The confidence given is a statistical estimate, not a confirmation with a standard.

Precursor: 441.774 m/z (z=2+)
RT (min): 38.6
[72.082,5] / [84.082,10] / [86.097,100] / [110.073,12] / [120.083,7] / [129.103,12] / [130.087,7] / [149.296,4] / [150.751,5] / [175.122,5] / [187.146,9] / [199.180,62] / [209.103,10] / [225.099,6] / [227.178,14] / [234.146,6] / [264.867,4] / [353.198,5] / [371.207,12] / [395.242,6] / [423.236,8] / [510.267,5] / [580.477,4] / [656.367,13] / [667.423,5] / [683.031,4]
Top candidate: LLTLAHSK, fairly confident, 85%
Mods: none
Elemental formula: C40H71N11O11
Calculated monoisotopic mass: 881.5335 Da
Intensity explained: 81%
Bond coverage: 3 of 7
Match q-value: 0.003
Source protein: Ribulose-5-phosphate reductase (tarJ, Q8DPI3)
Protein positions: 163-170
Observed mass: 881.533 Da
Order not fixed by the main ion series: T3-A5, S7-K8
Peak assignments: 84.082: Imm-K-NH3 | 86.097: Imm-L/I | 110.073: Imm-H | 129.103: y1-H2O | 130.087: y1-NH3 | 199.180: a2 | 209.103: internal-AH | 225.099: internal-HS | 227.178: b2 | 234.146: y2 | 353.198: y3-H2O | 371.207: y3 | 423.236: internal-TLAH | 656.367: y6

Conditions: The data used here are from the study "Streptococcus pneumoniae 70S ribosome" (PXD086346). The sample was taken from Streptococcus pneumoniae TIGR4. Experimental condition: strain: TIGR4; material: purified 70S ribosome; extract: in-gel trypsin digest, three gel slices. Digestion was done with trypsin. Data acquired on Q Exactive HF.